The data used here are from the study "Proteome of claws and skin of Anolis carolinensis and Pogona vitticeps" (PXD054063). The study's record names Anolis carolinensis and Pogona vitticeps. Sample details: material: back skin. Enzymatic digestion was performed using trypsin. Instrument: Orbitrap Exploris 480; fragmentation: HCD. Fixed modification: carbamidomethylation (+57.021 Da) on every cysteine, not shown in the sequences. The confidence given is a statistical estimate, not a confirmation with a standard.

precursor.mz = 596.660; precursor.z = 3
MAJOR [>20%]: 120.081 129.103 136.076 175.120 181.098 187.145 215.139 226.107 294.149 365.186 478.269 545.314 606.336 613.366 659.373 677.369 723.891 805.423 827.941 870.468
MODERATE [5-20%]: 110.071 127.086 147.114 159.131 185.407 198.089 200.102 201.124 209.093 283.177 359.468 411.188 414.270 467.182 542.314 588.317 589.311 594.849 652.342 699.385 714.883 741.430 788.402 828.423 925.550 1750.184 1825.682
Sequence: TLQGLELDLQAQLAM(+15.99)K
How sure: 99%
PTMs: oxidation on M15; Share of listed intensity explained: 42%; Bond coverage: 9 of 15; Taxon: Pogona vitticeps; Precursor neutral mass: 1786.958 Da; Order taken from the database: T1-L2, Q3-D8
Ions assigned: y1 = 147.114; y2 = 294.149; y3 = 365.186; y4 = 478.269; y5 = 606.336; y6 = 677.369; y7 = 805.423; b2 = 215.139; b8 = 870.468; y1-H2O = 129.103; y4-CH4SO = 414.270; y5-NH3 = 589.311; y6-CH4SO = 613.366; y7-CH4SO = 741.430; y7-NH3 = 788.402; y13-NH3^2 = 714.883; a2 = 187.145